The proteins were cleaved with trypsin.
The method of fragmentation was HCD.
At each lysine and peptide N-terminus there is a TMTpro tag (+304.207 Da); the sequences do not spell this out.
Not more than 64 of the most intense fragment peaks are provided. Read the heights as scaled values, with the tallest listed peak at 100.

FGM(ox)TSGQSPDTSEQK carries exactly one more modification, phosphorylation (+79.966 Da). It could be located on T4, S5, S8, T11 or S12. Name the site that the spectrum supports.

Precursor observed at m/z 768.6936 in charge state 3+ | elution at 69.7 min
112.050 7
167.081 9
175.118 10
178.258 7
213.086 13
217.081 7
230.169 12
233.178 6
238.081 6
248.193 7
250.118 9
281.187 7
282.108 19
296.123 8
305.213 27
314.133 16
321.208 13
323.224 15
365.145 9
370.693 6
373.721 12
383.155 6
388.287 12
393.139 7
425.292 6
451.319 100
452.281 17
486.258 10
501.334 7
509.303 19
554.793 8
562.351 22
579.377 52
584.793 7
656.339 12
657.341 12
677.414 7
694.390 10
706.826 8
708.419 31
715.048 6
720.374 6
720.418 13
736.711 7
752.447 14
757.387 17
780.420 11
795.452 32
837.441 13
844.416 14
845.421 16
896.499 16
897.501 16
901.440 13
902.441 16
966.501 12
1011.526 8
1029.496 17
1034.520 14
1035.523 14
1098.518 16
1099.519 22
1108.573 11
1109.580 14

Modified at S8: FGM(ox)TSGQS(ph)PDTSEQK. Take b5 at 844.416, b6 at 901.440 and b7 at 1029.496: this evidence fits S8 and not S5. Evidence: y5 at 896.499, y6 at 1011.526 and y7 at 1108.573. Fits S8. Does not fit T11. The ion evidence from b4 at 757.387, b5 at 844.416 and b7 at 1029.496 matches a modified S8 and not a modification on T4.

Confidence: very high
Marked peaks: 451.319 = y1, 579.377 = y2, 795.452 = y4, 708.419 = y3, 305.213 = whole tag, 562.351 = y2-NH3, 509.303 = b2, 452.281 = b1, 757.387 = b4, 1029.496 = b7, 897.501 = y5 M+1, 896.499 = y5, 1098.518 = b8-H3PO4, 314.133 = internal PDT, 1109.580 = y7 M+1, 844.416 = b5, 213.086 = internal PD, 901.440 = b6, 837.441 = b6-CH4SO, 656.339 = b3, 780.420 = b5-CH4SO, 1108.573 = y7, 1011.526 = y6, 554.793 = y7++, 296.123 = internal PDT-H2O, 217.081 = internal DT